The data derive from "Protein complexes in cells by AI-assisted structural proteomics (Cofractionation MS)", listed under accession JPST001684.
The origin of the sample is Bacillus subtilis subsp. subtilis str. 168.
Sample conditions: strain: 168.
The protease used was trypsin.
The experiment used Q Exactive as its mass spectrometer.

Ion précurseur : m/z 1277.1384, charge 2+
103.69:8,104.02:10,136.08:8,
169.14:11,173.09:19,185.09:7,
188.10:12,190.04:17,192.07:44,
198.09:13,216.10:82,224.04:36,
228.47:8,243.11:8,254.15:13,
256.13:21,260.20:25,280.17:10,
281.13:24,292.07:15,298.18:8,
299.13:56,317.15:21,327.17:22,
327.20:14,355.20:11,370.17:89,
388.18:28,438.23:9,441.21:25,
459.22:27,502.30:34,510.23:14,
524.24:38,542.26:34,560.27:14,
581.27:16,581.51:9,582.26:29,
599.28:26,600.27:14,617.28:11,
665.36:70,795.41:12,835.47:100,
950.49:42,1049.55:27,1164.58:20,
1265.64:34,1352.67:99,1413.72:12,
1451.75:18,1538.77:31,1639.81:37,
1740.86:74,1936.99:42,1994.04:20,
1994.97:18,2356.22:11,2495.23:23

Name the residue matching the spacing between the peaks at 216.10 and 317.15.
The gap amounts to 101.05; the matching residue is threonine (T) at residue mass 101.05.

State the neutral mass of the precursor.
2552.262 Da, calculated as (m/z − 1.00728) × 2.

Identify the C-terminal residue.
Lysine, i.e. K.

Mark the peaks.
y2	260.20
y4	502.30
y5	665.36
y7	835.47
y8	950.49
y9	1049.55
y10	1164.58
y11	1265.64
y12	1352.67
y13	1451.75
y14	1538.77
y15	1639.81
y16	1740.86
y18	1936.99
y19	1994.04
b2	216.10
b3	317.15
b4	388.18
b5	459.22
b6	560.27
b7	617.28
b2-H2O	198.09
b3-H2O	299.13
b4-H2O	370.17
b5-H2O	441.21
b6-H2O	542.26
b7-H2O	599.28
b7-NH3	600.27
b9-H2O	795.41
a2	188.10
int TA	173.09
int NQ	243.11
int GPV	254.15
int TGP	256.13
int PVT-H2O	280.17
int PVT	298.18
int ATGP	327.17
int TGPV	355.20
Imm-Y	136.08

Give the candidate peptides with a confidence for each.
#1 NTTAATGPVTTSVSTDVDGIYNQIK | confident, 99%

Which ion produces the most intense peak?
m/z 835.47 is labelled y7, which refers to the last 7 residues (GIYNQIK), charge 1+.

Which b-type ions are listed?
b2, b3, b4, b5, b6 and b7.

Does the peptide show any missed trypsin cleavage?
None were missed.